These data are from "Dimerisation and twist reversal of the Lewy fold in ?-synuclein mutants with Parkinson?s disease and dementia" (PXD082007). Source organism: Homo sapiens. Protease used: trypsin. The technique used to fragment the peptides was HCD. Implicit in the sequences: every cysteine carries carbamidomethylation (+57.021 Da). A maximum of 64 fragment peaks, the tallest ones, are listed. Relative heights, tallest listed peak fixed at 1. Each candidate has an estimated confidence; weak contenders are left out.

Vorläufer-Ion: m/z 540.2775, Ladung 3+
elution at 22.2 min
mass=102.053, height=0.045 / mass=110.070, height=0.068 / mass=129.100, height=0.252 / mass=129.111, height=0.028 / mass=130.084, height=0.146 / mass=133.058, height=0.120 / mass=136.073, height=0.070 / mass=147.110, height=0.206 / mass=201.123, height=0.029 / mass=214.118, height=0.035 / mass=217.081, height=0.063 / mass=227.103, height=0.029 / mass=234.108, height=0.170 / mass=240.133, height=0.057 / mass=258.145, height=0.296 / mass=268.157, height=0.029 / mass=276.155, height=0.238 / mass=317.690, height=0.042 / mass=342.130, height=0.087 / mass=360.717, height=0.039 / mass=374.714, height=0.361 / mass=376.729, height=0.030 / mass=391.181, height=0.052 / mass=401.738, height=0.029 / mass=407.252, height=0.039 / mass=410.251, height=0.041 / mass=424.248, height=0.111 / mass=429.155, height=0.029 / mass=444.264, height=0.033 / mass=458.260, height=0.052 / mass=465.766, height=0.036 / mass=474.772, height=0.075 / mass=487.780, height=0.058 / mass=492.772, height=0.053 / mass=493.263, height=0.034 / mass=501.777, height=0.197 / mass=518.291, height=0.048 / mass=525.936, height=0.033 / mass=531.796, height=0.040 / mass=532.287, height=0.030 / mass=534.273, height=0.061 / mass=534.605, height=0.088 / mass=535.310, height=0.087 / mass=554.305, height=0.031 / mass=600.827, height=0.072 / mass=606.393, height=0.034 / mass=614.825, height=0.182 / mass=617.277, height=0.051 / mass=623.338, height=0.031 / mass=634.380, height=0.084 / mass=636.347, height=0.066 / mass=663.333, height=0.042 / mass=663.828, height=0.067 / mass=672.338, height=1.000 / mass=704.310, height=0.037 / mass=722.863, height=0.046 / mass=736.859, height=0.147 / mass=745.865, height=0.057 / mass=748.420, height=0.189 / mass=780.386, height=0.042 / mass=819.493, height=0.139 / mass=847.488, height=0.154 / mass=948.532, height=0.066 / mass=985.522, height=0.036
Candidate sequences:
1. RPRAVTAYSPEDEK | fairly confident
PTMs: none
Molecular formula: C69H111N21O24
Calculated monoisotopic mass: 1617.8111 Da
Share of listed intensity explained: 53%
Bonds covered: 6 of 13
From protein: Uncharacterized protein KIAA0513 (KIAA0513, O60268)
Protein positions: 271-284
Taxon: Homo sapiens
Precursor neutral mass: 1617.811 Da
Peak identities: {"imm. E": 102.05, "y1-NH3": 130.08, "imm. Y": 136.07, "y1": 147.11, "internal VT": 201.12, "internal PE": 227.10, "y2-H2O": 258.15, "y2": 276.16, "internal PED": 342.13, "b7++": 376.73, "y3": 391.18, "b8++": 458.26, "b9-H2O++": 492.77, "b9-NH3++": 493.26, "b9++": 501.78, "prec-H2O+++": 534.27, "prec-NH3+++": 534.61, "b11++": 614.83, "y5": 617.28, "b12-H2O++": 663.33, "b12-NH3++": 663.83, "b12++": 672.34, "y6": 704.31, "y13-H2O++": 722.86, "b13++": 736.86, "b9-NH3": 985.52}